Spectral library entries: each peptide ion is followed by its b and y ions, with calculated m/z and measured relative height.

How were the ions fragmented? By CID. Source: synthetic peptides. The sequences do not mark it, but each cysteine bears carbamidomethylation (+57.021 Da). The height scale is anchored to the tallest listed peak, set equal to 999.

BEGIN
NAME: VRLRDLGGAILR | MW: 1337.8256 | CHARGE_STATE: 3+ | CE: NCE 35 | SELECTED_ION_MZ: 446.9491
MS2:
175.1190  229 = y(1)
185.1341  19 = b(3)++
201.1472  54 = y(3)++
236.6657  17 = y(4)++
256.1768  56 = b(2)
263.1846  114 = b(4)++
265.1765  9 = y(5)++
288.2030  112 = y(2)
293.6872  9 = y(6)++
320.6981  999 = b(5)++
350.2292  12 = y(7)++
369.2609  49 = b(3)
377.2401  41 = b(6)++
401.2871  156 = y(3)
405.7509  40 = b(7)++
407.7427  15 = y(8)++
434.2616  39 = b(8)++
469.7802  166 = b(9)++
472.3242  80 = y(4)
485.7932  32 = y(9)++
526.3222  815 = b(10)++
529.3456  167 = y(5)
542.3353  386 = y(10)++
582.8642  458 = b(11)++
586.3671  254 = y(6)
620.3859  6 = y(11)++
640.3889  28 = b(5)
699.4512  328 = y(7)
753.4730  2 = b(6)
810.4944  1 = b(7)
814.4781  25 = y(8)
867.5159  2 = b(8)
938.5530  7 = b(9)
970.5792  1 = y(9)
1051.6371  4 = b(10)
1164.7212  1 = b(11)
END

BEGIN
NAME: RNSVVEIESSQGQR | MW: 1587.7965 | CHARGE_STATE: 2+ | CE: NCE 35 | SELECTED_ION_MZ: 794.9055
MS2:
303.1775  76 = y(2)
358.1833  66 = b(3)
360.1990  93 = y(3)
396.1858  39 = y(7)++
457.2518  86 = b(4)
464.2484  47 = b(8)++
488.2576  177 = y(4)
517.2491  388 = y(9)++
551.2804  90 = b(10)++
556.3202  202 = b(5)
575.2896  459 = y(5)
615.3097  67 = b(11)++
616.3175  46 = y(11)++
659.8335  68 = y(12)++
662.3217  765 = y(6)
685.3628  768 = b(6)
707.8497  118 = b(13)++
716.8550  48 = y(13)++
798.4468  117 = b(7)
904.4483  652 = y(8)
927.4894  813 = b(8)
1014.5214  999 = b(9)
1033.4908  55 = y(9)
1101.5535  98 = b(10)
1132.5593  127 = y(10)
1229.6121  191 = b(11)
1231.6277  71 = y(11)
1286.6335  48 = b(12)
1318.6598  160 = y(12)
1414.6921  317 = b(13)
1432.7026  128 = y(13)
END

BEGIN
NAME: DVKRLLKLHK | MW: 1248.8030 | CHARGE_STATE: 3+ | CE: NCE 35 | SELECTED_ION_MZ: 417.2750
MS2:
147.1128  156 = y(1)
172.1024  17 = b(3)++
199.1315  104 = y(3)++
215.1026  116 = b(2)
250.1530  20 = b(4)++
263.1790  40 = y(4)++
284.1717  34 = y(2)
343.1976  110 = b(3)
363.2371  376 = b(6)++
397.2558  275 = y(3)
427.2845  59 = b(7)++
454.3136  99 = y(7)++
483.8266  47 = b(8)++
499.2987  95 = b(4)
518.3611  626 = y(8)++
525.3508  71 = y(4)
552.3560  999 = b(9)++
612.3828  22 = b(5)
638.4348  51 = y(5)
725.4669  24 = b(6)
751.5189  7 = y(6)
853.5618  11 = b(7)
907.6200  7 = y(7)
966.6459  11 = b(8)
1134.7833  1 = y(9)
END

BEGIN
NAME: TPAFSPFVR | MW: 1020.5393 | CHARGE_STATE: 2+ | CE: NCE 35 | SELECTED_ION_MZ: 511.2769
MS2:
175.1190  21 = y(1)
199.1077  146 = b(2)
259.6579  19 = y(4)++
270.1448  204 = b(3)
274.1874  13 = y(2)
303.1739  23 = y(5)++
376.7081  4 = y(6)++
412.2267  7 = y(7)++
417.2133  214 = b(4)
421.2558  21 = y(3)
460.7531  999 = y(8)++
504.2453  1 = b(5)
518.3085  398 = y(4)
601.2980  3 = b(6)
605.3406  837 = y(5)
748.3665  7 = b(7)
752.4090  661 = y(6)
823.4461  587 = y(7)
847.4349  30 = b(8)
920.4988  25 = y(8)
END

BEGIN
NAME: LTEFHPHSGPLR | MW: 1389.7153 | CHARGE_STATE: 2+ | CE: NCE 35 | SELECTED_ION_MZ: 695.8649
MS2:
215.1390  7 = b(2)
288.2030  1 = y(2)
333.6877  6 = y(6)++
344.1816  11 = b(3)
363.1845  2 = b(6)++
382.2141  10 = y(7)++
385.2558  17 = y(3)
442.2773  105 = y(4)
450.7436  32 = y(8)++
491.2500  16 = b(4)
503.7407  5 = b(9)++
524.2778  123 = y(9)++
529.3093  113 = y(5)
552.2671  11 = b(10)++
588.7991  89 = y(10)++
608.8091  9 = b(11)++
628.3090  343 = b(5)
639.3229  68 = y(11)++
666.3682  70 = y(6)
725.3617  17 = b(6)
763.4210  999 = y(7)
862.4206  53 = b(7)
900.4799  162 = y(8)
949.4526  30 = b(8)
1006.4741  15 = b(9)
1047.5482  32 = y(9)
1103.5269  3 = b(10)
1176.5908  17 = y(10)
1216.6110  35 = b(11)
1277.6385  1 = y(11)
END